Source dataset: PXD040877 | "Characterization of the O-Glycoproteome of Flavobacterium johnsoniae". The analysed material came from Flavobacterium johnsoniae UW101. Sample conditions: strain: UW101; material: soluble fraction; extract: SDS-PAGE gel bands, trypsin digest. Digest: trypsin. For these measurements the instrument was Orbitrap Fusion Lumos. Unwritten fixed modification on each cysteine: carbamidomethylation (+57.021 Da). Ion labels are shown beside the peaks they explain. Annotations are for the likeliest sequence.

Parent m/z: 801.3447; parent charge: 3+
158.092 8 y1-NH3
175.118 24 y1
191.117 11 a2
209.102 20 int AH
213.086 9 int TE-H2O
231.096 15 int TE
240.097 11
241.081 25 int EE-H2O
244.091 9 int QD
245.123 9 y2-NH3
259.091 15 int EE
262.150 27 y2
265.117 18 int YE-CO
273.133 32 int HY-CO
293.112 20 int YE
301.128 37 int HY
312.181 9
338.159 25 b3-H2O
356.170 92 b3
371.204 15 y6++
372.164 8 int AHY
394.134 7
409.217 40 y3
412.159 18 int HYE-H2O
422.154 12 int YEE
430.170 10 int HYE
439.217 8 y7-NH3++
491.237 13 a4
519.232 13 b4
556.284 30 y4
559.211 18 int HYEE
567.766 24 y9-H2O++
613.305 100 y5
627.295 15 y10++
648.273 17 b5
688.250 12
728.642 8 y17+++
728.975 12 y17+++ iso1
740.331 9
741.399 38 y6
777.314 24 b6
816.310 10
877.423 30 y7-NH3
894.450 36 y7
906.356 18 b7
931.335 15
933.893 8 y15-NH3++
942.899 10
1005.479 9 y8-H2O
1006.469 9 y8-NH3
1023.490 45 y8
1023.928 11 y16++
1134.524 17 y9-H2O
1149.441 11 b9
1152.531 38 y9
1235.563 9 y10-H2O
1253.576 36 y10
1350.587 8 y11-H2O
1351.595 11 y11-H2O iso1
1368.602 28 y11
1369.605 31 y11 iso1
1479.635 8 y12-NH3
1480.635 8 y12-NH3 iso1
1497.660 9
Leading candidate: FAHYEEEQDTEEH[Oxidation]KGFFSR
Conf.: very likely, 90%
Molecular formula: C106H144N28O37
Monoisotopic mass: 2401.0247 Da
Error: -5.2 ppm
Share of listed intensity explained: 93%
Cleavages seen: 17 of 18
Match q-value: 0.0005
Observed mass: 2401.012 Da